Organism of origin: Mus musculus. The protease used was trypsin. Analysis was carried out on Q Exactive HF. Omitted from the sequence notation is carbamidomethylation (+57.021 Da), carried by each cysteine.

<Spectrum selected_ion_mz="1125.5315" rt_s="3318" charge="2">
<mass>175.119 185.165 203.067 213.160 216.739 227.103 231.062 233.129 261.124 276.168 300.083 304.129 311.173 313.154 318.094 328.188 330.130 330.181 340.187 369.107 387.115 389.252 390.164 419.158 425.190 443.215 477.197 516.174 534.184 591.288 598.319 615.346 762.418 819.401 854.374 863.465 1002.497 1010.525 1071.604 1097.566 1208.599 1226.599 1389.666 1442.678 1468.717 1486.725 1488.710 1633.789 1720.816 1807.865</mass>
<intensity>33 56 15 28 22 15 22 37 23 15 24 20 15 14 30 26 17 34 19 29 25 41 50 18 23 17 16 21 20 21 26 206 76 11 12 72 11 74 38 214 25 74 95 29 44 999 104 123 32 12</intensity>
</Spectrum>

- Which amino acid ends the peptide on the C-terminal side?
  Arginine, written R.

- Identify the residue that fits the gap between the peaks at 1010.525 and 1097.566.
  The residue matching the gap of 87.041 is serine (S), residue mass 87.032.

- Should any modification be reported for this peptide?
  No.

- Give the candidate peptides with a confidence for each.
  LVDDSSFPYESFTFPELTR, almost certain, 99%

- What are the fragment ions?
  y12 at 1486.73, y9 at 1097.57, y5 at 615.35, y13 at 1633.79, y11 at 1389.67, y6 at 762.42, y8 at 1010.53, y10 at 1226.60, y7 at 863.47, a2 at 185.17, internal PYE at 390.16, y12-H2O at 1468.72, y3 at 389.25, internal PY-CO at 233.13, y1 at 175.12, y14 at 1720.82, internal DDS at 318.09, b2 at 213.16, b3 at 328.19, y5-NH3 at 598.32, y10-H2O at 1208.60, internal DDS-H2O at 300.08, internal PY at 261.12, internal DD at 231.06, internal PEL at 340.19, internal VDD at 330.13, b4 at 443.22, internal PYES at 477.20, y2 at 276.17, internal DS at 203.07, internal PE at 227.10, y15 at 1807.87

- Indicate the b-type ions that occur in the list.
  b2, b3 and b4.